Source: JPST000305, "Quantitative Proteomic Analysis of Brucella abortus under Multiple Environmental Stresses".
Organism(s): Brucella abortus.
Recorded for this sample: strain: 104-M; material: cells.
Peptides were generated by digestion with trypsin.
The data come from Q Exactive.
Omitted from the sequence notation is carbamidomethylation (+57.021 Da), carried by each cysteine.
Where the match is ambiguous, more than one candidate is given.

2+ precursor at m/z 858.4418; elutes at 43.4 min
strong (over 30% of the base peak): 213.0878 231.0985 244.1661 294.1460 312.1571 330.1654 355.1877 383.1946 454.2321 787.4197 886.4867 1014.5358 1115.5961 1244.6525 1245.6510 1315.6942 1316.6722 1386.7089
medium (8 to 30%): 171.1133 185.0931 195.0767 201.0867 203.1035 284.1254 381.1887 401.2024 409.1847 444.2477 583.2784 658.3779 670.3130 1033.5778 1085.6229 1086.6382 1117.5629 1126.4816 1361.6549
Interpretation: ETVAAETQVETIAEPK
Confidence: 0.99
Monoisotopic mass: 1714.8625 Da
Precursor mass error: +3.8 ppm
Intensity explained: 79%
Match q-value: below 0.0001
Organism: Brucella abortus
Measured neutral mass: 1714.869 Da
Peak assignments:
171.1133 → int. VA
201.0867 → int. AE
203.1035 → a2
213.0878 → b2-H2O
231.0985 → b2
244.1661 → y2
312.1571 → b3-H2O
330.1654 → b3
383.1946 → b4-H2O
401.2024 → b4
444.2477 → y4
454.2321 → b5-H2O
583.2784 → b6-H2O
658.3779 → y6
787.4197 → y7
886.4867 → y8
1014.5358 → y9
1115.5961 → y10
1244.6525 → y11
1245.6510 → y11 13C
1315.6942 → y12
1386.7089 → y13